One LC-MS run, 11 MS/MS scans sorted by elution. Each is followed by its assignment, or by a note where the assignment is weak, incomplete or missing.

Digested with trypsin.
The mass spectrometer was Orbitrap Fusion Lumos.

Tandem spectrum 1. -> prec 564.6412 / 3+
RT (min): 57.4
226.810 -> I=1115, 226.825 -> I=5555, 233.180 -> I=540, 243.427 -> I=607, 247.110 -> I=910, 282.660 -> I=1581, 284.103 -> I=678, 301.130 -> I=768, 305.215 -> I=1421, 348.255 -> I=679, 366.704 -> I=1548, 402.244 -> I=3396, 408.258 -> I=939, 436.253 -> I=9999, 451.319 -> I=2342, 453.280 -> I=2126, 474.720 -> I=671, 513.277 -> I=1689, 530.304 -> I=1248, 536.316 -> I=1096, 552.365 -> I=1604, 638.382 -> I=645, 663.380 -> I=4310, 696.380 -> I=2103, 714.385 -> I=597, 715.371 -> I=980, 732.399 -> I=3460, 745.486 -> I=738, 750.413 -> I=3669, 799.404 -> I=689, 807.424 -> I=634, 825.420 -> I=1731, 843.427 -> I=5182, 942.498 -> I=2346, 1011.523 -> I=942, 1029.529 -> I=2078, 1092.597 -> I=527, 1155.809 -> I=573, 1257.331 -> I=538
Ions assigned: 305.22 is tag ion | 366.70 is y7++ | 402.24 is y4 | 408.26 is a1 | 436.25 is b1 | 513.28 is y5-NH3 | 530.30 is y5 | 536.32 is a2 | 663.38 is b3 | 714.39 is y7-H2O | 715.37 is y7-NH3 | 732.40 is y7 | 750.41 is b4 | 825.42 is y8-H2O | 843.43 is y8 | 942.50 is y9 | 1011.52 is y10-H2O | 1029.53 is y10
ID: [TMTpro]-MQVSVE[Dehydrated]TTQGLGR
Posterior probability: 0.35
Close rivals: [TMTpro]-MQVSVETT[Dehydrated]QGLGR - 0.30; [TMTpro]-MQVSVET[Dehydrated]TQGLGR - 0.25
The site of the modification is ambiguous.
Measured neutral mass: 1690.902 Da

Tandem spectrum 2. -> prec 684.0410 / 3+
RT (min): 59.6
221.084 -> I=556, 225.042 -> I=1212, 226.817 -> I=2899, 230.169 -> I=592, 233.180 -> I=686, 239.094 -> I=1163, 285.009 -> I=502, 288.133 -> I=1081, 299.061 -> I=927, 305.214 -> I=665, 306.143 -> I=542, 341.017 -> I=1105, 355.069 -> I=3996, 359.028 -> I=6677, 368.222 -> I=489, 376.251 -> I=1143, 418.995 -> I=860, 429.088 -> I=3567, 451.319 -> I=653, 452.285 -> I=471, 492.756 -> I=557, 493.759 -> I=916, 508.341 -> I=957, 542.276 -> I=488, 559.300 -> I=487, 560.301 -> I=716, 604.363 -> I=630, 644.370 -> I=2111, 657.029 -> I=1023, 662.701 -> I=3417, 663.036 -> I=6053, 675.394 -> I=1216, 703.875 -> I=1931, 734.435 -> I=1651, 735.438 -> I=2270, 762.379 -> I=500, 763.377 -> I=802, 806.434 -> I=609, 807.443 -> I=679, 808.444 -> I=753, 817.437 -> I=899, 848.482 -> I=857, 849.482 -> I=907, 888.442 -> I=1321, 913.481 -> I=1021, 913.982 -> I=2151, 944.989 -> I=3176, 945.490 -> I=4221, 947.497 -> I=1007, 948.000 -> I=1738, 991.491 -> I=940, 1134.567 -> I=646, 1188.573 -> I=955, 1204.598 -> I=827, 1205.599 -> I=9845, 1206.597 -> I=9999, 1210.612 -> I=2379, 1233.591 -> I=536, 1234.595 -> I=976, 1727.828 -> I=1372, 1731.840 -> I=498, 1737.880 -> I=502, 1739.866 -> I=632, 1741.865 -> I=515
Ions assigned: 305.21 is tag ion | 452.29 is b1 | 644.37 is y5 | 703.88 is b6++ | 817.44 is b8++ | 888.44 is y7
ID: [TMTpro]-FYK[TMTpro]DEN[Deamidated]VQLER
Posterior probability: 0.40
Close rivals: other - 0.60
Measured neutral mass: 2049.101 Da

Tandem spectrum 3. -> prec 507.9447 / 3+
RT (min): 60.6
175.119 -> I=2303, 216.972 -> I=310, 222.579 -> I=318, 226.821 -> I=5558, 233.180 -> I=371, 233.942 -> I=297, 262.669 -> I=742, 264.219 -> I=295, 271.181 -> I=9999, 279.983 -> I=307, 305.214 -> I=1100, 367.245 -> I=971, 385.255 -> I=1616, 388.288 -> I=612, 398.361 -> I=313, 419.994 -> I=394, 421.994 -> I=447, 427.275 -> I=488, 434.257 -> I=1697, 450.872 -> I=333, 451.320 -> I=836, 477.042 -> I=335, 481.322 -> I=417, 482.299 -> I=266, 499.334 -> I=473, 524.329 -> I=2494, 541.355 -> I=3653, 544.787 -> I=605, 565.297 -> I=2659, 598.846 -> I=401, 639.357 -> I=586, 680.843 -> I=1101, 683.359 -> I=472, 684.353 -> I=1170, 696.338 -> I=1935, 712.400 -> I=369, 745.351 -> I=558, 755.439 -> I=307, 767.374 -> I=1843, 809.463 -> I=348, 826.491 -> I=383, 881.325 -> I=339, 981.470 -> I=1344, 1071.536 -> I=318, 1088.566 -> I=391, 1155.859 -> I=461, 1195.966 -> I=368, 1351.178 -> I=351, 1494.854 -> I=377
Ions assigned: 175.12 is y1 | 262.67 is y4-NH3++ | 271.18 is y4++ | 305.21 is tag ion | 367.25 is int(PLR) | 427.28 is y3-NH3 | 434.26 is b1 | 524.33 is y4-NH3 | 541.36 is y4 | 544.79 is y9++ | 565.30 is b2 | 639.36 is y5-NH3 | 696.34 is b3 | 767.37 is b4 | 809.46 is y7-NH3 | 826.49 is y7 | 981.47 is b6 | 1071.54 is y9-NH3 | 1088.57 is y9
ID: [TMTpro]-EMMAVDPLRR
Posterior probability: 0.99
Formula: C58[13C]7H113N17[15N]2O18S2
Calculated mass: 1520.8128 Da
Precursor error: -0.3 ppm
Share of listed intensity explained: 63%
Measured neutral mass: 1520.812 Da
Termini: one end was not made by the enzyme

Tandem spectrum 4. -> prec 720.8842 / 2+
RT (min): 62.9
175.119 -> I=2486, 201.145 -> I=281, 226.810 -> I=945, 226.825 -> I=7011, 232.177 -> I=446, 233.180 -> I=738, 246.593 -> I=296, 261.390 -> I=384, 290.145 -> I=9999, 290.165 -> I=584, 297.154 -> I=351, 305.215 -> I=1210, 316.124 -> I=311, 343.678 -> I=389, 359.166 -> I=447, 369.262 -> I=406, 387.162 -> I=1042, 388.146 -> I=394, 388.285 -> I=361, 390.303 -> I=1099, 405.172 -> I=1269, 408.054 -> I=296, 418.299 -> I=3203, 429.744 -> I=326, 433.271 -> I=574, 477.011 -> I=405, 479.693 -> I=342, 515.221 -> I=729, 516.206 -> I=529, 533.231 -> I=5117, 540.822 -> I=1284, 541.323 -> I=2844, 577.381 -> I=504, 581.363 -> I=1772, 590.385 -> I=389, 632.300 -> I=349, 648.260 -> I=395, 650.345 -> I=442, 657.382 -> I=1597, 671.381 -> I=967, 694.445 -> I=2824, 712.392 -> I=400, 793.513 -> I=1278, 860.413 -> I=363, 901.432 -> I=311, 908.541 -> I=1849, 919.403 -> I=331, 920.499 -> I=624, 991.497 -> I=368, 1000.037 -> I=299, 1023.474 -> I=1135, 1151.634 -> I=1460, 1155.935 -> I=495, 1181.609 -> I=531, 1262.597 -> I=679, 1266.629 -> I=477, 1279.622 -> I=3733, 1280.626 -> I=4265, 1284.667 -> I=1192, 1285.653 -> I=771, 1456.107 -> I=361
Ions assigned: 175.12 is y1 | 290.15 is y2 | 305.22 is tag ion | 387.16 is y3-H2O | 388.15 is y3-NH3 | 390.30 is a1 | 405.17 is y3 | 418.30 is b1 | 515.22 is y4-H2O | 516.21 is y4-NH3 | 533.23 is y4 | 581.36 is b2 | 648.26 is y5 | 694.45 is b3 | 793.51 is b4 | 860.41 is y7 | 908.54 is b5 | 1023.47 is y8 | 1151.63 is b7
ID: [TMTpro]-IYLVDQN[Deamidated]DR
Posterior probability: 0.99
Formula: C57[13C]7H102N14[15N]2O21
Calculated mass: 1439.7581 Da
Precursor error: -2.9 ppm
Share of listed intensity explained: 50%
Measured neutral mass: 1439.754 Da

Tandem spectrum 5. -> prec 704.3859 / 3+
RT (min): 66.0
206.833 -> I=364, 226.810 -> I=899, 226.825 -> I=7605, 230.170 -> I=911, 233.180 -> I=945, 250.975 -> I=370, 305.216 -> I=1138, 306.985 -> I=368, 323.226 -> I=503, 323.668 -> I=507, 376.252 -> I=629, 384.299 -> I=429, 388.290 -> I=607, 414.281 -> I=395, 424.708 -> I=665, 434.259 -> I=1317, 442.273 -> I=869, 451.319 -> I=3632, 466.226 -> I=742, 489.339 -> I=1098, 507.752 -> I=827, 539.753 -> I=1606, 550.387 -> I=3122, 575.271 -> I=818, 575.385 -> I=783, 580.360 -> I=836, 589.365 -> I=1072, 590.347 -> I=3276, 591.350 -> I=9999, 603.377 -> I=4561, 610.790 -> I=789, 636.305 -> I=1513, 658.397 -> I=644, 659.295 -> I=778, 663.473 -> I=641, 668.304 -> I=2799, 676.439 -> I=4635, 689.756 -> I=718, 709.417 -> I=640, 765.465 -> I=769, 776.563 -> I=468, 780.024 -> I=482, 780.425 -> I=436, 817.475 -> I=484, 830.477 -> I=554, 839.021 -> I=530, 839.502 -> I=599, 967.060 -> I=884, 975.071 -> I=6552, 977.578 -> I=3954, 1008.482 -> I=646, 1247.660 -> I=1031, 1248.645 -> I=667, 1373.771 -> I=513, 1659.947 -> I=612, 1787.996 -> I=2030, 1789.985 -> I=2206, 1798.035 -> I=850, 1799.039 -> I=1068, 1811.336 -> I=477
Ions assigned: 305.22 is tag ion | 323.67 is b3++ | 414.28 is a1 | 424.71 is b4++ | 442.27 is b1 | 451.32 is y1 | 466.23 is b5-H2O++ | 539.75 is b6++ | 550.39 is y2 | 575.27 is b7++ | 610.79 is b8++ | 659.30 is b9-H2O++ | 663.47 is y3 | 668.30 is b9++ | 776.56 is y4
ID: [TMTpro]-HM[Oxidation]GW[Oxidation]TEAADLIVK[TMTpro]
Posterior probability: 0.90
Formula: C82[13C]14H153N19[15N]4O27S
Calculated mass: 2110.1378 Da
Precursor error: -0.9 ppm
Share of listed intensity explained: 21%
Measured neutral mass: 2110.136 Da

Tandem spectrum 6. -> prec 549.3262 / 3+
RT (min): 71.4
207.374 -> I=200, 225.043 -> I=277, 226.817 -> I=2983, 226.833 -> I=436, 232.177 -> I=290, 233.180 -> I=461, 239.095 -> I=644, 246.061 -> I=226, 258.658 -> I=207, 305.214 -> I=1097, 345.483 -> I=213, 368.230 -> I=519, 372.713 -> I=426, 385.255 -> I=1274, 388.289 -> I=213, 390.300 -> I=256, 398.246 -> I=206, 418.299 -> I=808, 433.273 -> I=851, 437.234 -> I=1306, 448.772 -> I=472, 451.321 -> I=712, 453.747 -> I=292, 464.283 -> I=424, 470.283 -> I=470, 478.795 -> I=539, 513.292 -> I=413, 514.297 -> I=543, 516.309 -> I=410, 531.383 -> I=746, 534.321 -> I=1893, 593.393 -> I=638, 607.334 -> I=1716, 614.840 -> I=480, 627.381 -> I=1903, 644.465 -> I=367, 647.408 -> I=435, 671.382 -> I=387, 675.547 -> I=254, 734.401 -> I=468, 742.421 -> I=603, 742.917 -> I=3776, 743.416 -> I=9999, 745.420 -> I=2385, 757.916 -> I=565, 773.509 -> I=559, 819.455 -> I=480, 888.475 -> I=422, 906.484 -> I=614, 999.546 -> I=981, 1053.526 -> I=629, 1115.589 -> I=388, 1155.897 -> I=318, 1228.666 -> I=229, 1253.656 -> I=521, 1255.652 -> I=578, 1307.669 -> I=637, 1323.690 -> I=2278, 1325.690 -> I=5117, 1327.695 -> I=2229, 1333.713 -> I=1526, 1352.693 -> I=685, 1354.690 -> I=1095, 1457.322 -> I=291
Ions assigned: 305.21 is tag ion | 372.71 is y4++ | 390.30 is a1 | 418.30 is b1 | 437.23 is y5++ | 451.32 is y1 | 531.38 is b2 | 593.39 is y3 | 614.84 is y8++ | 644.47 is b3 | 773.51 is b4 | 1115.59 is y7 | 1228.67 is y8
ID: [TMTpro]-LLIEEEAAK[TMTpro] and a sodium ion in place of a proton (+21.982 Da), position not fixed by the fragments
Posterior probability: 0.40
Close rivals: other - 0.60
Measured neutral mass: 1644.957 Da

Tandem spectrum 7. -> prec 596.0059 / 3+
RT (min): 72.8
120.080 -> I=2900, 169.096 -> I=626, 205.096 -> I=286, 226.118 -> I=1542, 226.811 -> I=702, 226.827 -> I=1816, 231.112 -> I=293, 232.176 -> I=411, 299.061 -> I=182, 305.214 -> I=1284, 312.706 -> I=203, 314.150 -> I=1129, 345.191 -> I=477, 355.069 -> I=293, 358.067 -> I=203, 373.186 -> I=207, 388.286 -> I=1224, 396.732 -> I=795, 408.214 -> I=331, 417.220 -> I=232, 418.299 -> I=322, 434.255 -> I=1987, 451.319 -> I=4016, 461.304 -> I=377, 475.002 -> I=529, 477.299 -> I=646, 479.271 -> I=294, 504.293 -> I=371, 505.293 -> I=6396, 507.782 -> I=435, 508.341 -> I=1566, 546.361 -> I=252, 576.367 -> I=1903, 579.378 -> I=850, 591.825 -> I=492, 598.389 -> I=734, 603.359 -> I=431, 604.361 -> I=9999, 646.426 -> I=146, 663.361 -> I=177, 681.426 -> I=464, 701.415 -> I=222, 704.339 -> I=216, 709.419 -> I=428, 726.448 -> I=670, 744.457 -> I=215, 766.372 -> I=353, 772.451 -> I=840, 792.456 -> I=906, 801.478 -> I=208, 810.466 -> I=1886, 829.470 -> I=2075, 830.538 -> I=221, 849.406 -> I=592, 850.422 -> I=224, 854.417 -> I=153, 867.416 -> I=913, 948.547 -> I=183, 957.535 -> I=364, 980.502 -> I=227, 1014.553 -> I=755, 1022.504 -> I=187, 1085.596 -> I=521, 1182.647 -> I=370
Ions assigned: 120.08 is F immonium | 169.10 is int(PA) | 205.10 is int(GF) | 226.12 is int(PAG) | 231.11 is int(T[Dehydrated]F) | 305.21 is tag ion | 373.19 is int(PAGF) | 396.73 is y4-H2O++ | 434.26 is b1 | 451.32 is y1 | 477.30 is a2 | 479.27 is y5++ | 505.29 is b2 | 507.78 is y6++ | 576.37 is a3 | 591.83 is y8++ | 598.39 is y2 | 604.36 is b3 | 681.43 is y3 | 701.42 is b4 | 744.46 is a5 | 772.45 is b5 | 792.46 is y4-H2O | 801.48 is a6 | 810.47 is y4 | 829.47 is b6 | 957.54 is y5 | 1014.55 is y6 | 1085.60 is y7 | 1182.65 is y8
ID: [TMTpro]-EAVPAGFET[Dehydrated]FK[TMTpro]
Posterior probability: 0.85
Close rivals: other - 0.15
Formula: C72[13C]14H130N14[15N]4O22
Calculated mass: 1784.9958 Da
Precursor error: +0.0 ppm
Share of listed intensity explained: 72%
Measured neutral mass: 1784.996 Da

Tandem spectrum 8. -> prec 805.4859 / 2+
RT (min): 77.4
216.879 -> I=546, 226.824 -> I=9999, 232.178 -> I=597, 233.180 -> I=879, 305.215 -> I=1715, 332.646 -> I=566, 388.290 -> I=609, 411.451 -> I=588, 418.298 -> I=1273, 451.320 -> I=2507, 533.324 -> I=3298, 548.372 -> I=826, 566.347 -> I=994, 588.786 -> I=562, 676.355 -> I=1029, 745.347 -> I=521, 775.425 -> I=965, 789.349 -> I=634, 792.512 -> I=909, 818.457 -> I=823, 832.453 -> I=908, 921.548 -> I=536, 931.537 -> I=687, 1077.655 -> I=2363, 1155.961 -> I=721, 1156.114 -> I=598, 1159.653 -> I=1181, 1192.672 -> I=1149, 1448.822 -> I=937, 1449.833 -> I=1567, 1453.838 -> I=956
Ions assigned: 305.22 is tag ion | 418.30 is b1 | 451.32 is y1 | 533.32 is b2 | 566.35 is y2 | 792.51 is y4 | 818.46 is b5 | 921.55 is y5 | 931.54 is b6 | 1077.66 is y7 | 1159.65 is b8 | 1192.67 is y8
ID: [TMTpro]-LN[Deamidated]GVELLDK[TMTpro]
Posterior probability: 0.99
Formula: C60[13C]14H126N12[15N]4O22
Calculated mass: 1608.9584 Da
Precursor error: -0.7 ppm
Share of listed intensity explained: 42%
Measured neutral mass: 1608.957 Da

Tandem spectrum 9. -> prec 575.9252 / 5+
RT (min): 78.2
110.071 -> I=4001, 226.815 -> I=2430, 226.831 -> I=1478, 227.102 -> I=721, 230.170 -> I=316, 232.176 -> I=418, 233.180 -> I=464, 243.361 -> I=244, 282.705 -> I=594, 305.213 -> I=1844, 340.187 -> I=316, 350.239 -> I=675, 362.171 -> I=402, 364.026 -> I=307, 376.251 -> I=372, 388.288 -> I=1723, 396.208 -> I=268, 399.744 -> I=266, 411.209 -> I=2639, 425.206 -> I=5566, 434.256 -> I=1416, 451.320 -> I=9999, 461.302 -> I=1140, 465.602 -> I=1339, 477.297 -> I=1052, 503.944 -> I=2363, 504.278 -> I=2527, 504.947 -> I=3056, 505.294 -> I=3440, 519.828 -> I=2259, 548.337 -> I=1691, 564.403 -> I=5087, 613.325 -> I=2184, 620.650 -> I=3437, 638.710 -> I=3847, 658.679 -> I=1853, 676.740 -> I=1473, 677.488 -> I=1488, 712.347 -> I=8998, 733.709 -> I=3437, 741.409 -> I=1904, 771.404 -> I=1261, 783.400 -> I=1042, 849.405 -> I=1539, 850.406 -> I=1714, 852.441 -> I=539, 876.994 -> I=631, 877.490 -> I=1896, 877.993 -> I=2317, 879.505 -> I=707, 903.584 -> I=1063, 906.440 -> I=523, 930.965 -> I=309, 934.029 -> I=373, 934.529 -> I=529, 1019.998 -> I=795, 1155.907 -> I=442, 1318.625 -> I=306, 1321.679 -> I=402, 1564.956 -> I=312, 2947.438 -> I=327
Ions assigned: 110.07 is H immonium | 282.71 is y2++ | 305.21 is tag ion | 362.17 is int(LPE[Cation:Na]) | 425.21 is b4++ | 434.26 is b1 | 451.32 is y1 | 465.60 is b6+++ | 503.94 is b7+++ | 504.28 is b7+++ isotope | 519.83 is y6++ | 548.34 is int(K[TMTpro]D) | 564.40 is y2 | 613.33 is b10+++ | 638.71 is y11+++ | 677.49 is y3 | 712.35 is b3 | 733.71 is b13+++ | 741.41 is y10++ | 771.40 is b14+++ | 849.41 is b4
ID: [TMTpro]-EYDHIK[TMTpro]DVNDLPELLK[TMTpro] plus a sodium ion in place of a proton (+21.982 Da), site not determined
Posterior probability: 0.90
Measured neutral mass: 2874.590 Da

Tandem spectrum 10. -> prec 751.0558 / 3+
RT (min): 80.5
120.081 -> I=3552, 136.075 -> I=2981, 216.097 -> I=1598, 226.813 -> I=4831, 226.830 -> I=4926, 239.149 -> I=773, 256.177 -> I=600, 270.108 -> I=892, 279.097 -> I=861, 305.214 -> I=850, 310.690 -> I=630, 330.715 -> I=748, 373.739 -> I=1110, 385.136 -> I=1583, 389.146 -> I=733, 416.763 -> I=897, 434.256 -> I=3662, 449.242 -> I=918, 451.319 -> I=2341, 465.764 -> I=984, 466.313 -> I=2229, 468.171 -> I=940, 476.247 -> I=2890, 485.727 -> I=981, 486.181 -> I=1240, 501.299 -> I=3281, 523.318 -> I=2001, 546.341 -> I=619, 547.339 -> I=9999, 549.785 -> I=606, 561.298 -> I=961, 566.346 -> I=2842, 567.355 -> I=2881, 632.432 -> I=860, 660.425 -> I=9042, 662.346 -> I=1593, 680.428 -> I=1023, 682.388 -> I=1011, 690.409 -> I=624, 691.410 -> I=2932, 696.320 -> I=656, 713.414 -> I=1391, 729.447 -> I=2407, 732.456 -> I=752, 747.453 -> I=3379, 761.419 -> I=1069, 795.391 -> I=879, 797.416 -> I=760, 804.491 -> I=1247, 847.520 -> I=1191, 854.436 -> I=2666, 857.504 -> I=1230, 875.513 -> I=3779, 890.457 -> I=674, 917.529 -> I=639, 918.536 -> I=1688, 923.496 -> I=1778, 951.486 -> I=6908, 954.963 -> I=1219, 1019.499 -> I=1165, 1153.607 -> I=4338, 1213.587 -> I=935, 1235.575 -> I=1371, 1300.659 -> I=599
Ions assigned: none made
ID: no confident match
Measured neutral mass: 2250.146 Da

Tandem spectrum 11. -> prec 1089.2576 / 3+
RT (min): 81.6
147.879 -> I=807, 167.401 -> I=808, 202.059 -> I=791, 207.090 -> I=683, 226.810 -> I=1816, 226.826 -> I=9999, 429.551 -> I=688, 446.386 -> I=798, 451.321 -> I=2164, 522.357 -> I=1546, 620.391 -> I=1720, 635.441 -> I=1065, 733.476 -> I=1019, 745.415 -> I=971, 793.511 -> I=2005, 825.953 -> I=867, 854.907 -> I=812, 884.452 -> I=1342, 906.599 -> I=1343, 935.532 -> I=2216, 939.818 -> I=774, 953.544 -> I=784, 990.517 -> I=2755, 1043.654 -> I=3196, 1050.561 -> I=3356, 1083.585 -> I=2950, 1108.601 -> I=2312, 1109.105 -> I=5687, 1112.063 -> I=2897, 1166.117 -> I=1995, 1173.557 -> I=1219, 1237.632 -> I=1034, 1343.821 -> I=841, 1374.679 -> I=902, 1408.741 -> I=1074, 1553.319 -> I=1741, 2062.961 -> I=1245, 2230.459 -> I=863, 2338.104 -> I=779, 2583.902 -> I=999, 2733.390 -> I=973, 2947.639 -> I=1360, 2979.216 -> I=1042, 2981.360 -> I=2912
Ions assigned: 451.32 is y1 | 522.36 is y2 | 620.39 is b3 | 635.44 is y3 | 733.48 is b4 | 793.51 is y5 | 906.60 is y6 | 935.53 is b6 | 1043.65 is y7 | 1050.56 is b7 | 1083.59 is parent-NH3+++ | 1108.60 is y18++ | 1109.11 is y18++ isotope | 1112.06 is b18++ | 1166.12 is y19++
ID: [TMTpro]-TLTISDN[Deamidated]GVGMTRDEVIDHLGTIAK[TMTpro]
Posterior probability: 0.90
Formula: C128[13C]14H239N33[15N]4O47S
Calculated mass: 3264.7521 Da
Precursor error: -0.3 ppm
Share of listed intensity explained: 46%
Measured neutral mass: 3264.751 Da